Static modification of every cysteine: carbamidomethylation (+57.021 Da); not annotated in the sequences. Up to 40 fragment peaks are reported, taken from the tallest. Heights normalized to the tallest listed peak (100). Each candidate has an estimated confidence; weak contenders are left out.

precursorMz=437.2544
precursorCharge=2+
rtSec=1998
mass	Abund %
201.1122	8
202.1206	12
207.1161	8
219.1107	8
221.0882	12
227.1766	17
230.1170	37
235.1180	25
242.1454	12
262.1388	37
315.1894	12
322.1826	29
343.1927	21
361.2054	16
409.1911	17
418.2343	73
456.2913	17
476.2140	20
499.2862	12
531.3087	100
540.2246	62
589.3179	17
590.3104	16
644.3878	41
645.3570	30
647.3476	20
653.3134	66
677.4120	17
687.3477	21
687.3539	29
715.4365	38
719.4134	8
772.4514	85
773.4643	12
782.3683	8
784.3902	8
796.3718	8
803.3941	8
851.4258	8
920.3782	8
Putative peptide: TGALIGVDK
Match confidence: high, 99%
Mods: none
Elemental formula: C38H68N10O13
Calculated mass: 872.4967 Da
Bonds covered: 7 of 8
Taxon: Oncorhynchus mykiss
Order not shown by the fragments: D8-K9
Peak identities: 531.3087 = y5; 772.4514 = y8; 418.2343 = y4; 644.3878 = y6; 715.4365 = y7; 230.1170 = b3; 262.1388 = y2; 343.1927 = b4; 361.2054 = y3; 202.1206 = a3

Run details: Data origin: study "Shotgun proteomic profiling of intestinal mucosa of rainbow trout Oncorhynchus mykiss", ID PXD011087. Material from Oncorhynchus mykiss was analysed. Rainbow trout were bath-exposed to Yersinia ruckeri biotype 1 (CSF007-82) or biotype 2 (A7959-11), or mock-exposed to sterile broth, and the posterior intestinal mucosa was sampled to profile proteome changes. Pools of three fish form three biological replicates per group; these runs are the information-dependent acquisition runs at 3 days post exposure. Experimental condition: material: posterior intestinal mucosa; treatment: mock exposure (sterile tryptic soya broth); time: 3 days post exposure; extract: FASP tryptic digest. enzyme=trypsin. Mass spectrometer used: TripleTOF 5600.